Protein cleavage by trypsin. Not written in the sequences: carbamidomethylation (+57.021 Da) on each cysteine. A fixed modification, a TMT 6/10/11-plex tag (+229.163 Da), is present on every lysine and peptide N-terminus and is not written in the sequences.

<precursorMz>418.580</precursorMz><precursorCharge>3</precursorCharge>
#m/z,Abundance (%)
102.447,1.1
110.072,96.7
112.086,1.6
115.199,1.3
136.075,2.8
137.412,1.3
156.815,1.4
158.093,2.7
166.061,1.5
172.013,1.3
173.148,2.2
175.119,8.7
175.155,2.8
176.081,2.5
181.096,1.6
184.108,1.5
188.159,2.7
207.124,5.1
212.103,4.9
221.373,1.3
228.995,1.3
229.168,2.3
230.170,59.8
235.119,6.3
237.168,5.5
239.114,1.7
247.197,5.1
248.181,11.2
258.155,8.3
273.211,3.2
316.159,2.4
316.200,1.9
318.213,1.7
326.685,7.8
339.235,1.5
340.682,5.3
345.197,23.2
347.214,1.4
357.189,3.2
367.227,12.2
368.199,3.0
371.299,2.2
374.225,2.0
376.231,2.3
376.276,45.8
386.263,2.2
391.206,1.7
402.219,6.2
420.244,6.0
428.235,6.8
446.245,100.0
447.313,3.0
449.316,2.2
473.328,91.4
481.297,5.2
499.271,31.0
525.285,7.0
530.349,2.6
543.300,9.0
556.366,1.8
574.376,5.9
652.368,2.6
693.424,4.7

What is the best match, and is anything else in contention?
{"DTPHTPK": "very strong"}

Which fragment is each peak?
* 110.07 = H immonium
* 207.12 = internal PH-CO
* 230.17 = whole tag
* 235.12 = internal PH
* 237.17 = y2(2+)
* 239.11 = internal HT
* 340.68 = b4(2+)
* 345.20 = b1
* 347.21 = y4-H2O(2+)
* 376.28 = y1
* 391.21 = b5(2+)
* 428.24 = b2-H2O
* 446.25 = b2
* 473.33 = y2
* 525.29 = b3-H2O
* 543.30 = b3
* 556.37 = y3-H2O
* 574.38 = y3
* 693.42 = y4-H2O

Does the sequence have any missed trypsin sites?
No missed cleavages.

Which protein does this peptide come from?
Wee1-like protein kinase (WEE1, P30291), residues 186 to 192.